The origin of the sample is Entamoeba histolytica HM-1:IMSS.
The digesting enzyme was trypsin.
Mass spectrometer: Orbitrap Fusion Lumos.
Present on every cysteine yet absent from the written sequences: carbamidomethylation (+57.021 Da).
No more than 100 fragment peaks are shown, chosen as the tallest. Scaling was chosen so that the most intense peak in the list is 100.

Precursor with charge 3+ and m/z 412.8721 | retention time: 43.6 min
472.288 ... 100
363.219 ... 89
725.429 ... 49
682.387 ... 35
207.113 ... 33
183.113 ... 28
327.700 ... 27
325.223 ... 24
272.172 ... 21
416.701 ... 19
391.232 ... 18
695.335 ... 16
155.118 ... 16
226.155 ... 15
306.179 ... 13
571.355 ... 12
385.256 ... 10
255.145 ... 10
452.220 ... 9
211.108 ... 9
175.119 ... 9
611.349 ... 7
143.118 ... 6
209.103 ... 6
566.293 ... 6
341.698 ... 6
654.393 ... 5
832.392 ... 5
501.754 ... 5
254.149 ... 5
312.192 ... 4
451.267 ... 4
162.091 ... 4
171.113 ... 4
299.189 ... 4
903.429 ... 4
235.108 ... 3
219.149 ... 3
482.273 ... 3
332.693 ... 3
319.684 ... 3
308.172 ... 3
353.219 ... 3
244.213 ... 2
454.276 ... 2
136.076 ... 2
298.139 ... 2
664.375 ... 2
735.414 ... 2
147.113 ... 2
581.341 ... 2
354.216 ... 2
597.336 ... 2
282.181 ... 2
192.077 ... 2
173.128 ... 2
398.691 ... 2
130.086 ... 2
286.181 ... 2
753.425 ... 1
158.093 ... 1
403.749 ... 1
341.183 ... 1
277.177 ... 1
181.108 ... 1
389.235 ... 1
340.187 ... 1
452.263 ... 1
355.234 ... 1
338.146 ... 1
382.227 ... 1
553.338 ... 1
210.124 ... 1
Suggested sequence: SFVAHEDYIR - 0.99
Mass error: +0.8 ppm | Backbone bonds with an ion: 7 of 9 | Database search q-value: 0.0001 | Protein match: Coatomer subunit beta' (EHI_004590, A0A8U0WQ02) | Position in protein: 93-102 | Species: Entamoeba histolytica
Explained peaks: 136.076 [imm. Y]; 158.093 [y1-NH3]; 175.119 [y1]; 207.113 [a2]; 235.108 [b2]; 306.179 [a3]; 416.701 [y6 2+]; 451.267 [y3]; 452.220 [y7 2+]; 501.754 [y8 2+]; 566.293 [y4]; 695.335 [y5]; 832.392 [y6]; 903.429 [y7]